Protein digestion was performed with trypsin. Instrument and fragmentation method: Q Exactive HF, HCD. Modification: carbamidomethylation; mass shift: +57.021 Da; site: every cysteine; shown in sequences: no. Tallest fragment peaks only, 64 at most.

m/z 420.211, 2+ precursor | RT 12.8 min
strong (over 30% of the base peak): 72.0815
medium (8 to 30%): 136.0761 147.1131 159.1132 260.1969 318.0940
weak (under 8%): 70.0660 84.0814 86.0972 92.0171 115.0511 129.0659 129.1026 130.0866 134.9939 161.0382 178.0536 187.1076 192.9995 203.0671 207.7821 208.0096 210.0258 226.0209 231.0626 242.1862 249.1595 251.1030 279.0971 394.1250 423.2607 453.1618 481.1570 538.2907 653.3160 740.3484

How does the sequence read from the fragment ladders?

In neutral form, the 2+ precursor at m/z 420.211 has a mass of 838.407 Da.

Stepping through the y ions from the C-terminus, beginning from water plus a proton (19.018):
y1 147.1131: +128.0953 = K
y2 260.1969: +113.0838 = L/I
y3 423.2607: +163.0638 = Y
y4 538.2907: +115.0300 = D
y5 653.3160: +115.0253 = D
y6 740.3484: +87.0324 = S
MH+ - last y ion: 99.07 = V

The matched peptide is VSDDYLK, calculated mass 838.407 Da. Caveat: nothing in these steps tells L from I.

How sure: firm
Peak assignments: 147.1131 is y1; 260.1969 is y2; 423.2607 is y3; 538.2907 is y4; 653.3160 is y5; 740.3484 is y6; 187.1076 is b2; 129.1026 is y1-H2O; 130.0866 is y1-NH3; 242.1862 is y2-H2O; 159.1132 is a2; 203.0671 is internal SD; 231.0626 is internal DD; 251.1030 is internal DY-CO; 279.0971 is internal DY; 318.0940 is internal SDD; 394.1250 is internal DDY; 481.1570 is internal SDDY; 72.0815 is imm(V); 84.0814 is imm(K-NH3); 86.0972 is imm(L/I); 136.0761 is imm(Y)